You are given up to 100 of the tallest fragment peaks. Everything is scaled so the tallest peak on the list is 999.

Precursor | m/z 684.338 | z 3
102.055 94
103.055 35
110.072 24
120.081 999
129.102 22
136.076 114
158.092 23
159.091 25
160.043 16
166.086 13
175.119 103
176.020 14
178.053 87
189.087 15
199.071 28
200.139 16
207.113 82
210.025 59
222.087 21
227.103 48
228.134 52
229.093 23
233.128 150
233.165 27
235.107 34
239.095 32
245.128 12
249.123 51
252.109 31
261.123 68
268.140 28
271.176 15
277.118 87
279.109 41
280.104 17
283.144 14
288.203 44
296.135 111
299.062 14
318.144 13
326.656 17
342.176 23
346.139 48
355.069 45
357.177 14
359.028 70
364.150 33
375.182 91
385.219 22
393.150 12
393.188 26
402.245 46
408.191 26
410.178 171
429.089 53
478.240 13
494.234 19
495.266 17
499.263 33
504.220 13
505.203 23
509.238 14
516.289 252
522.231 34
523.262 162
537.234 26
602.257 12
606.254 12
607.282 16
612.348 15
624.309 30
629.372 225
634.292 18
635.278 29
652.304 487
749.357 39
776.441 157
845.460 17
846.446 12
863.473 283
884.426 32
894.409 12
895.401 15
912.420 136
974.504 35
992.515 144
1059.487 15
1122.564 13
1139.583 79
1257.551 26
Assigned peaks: 175.12 -> y1, 288.20 -> y2, 402.25 -> y3, 516.29 -> y4, 629.37 -> y5, 776.44 -> y6, 863.47 -> y7, 992.52 -> y8, 1139.58 -> y9, 296.14 -> b2, 410.18 -> b3, 523.26 -> b4, 652.30 -> b5, 326.66 -> b5^2, 749.36 -> b6, 375.18 -> b6^2, 912.42 -> b7, 1059.49 -> b8, 158.09 -> y1-NH3, 271.18 -> y2-NH3, 385.22 -> y3-NH3, 499.26 -> y4-NH3, 612.35 -> y5-NH3, 845.46 -> y7-H2O, 846.45 -> y7-NH3, 974.50 -> y8-H2O, 1122.56 -> y9-NH3, 393.15 -> b3-NH3, 634.29 -> b5-H2O, 635.28 -> b5-NH3, 318.14 -> b5-NH3^2, 894.41 -> b7-H2O, 895.40 -> b7-NH3, 1257.55 -> b10-H2O, 268.14 -> a2, 495.27 -> a4, 624.31 -> a5, 884.43 -> a7, 200.14 -> NL-CO internal, 207.11 -> SF-CO internal, 227.10 -> EP internal, 228.13 -> NL internal, 229.09 -> NN internal, 233.13 -> PY-CO internal, 235.11 -> SF internal, 249.12 -> FE-CO internal, 252.11 -> HN internal, 261.12 -> PY internal, 277.12 -> FE internal, 342.18 -> INN internal, 346.14 -> FES-H2O internal, 357.18 -> NLE internal, 364.15 -> FES internal, 408.19 -> PYF internal, 494.23 -> HNLE internal, 537.23 -> EPYF internal, 102.06 -> immonium E, 110.07 -> immonium H, 120.08 -> immonium F, 136.08 -> immonium Y
Best candidate: (+57.02)-THNLEPYFESFINNLR, tentative; else TH(+57.02)NLEPYFESFINNLR, speculative
Too few site-determining ions to place the modification firmly.
Observed mass: 2049.992 Da

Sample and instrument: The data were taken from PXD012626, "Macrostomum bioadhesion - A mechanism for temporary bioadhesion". This one is from Macrostomum lignano. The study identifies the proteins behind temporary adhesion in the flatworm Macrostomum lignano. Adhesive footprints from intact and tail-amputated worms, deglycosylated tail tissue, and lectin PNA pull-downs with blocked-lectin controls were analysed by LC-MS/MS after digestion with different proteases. Sample conditions: strain: DV1; material: adhesive footprints. Cleavage enzyme: trypsin. Mass spectrometer: Q Exactive. Fragmentation method: HCD.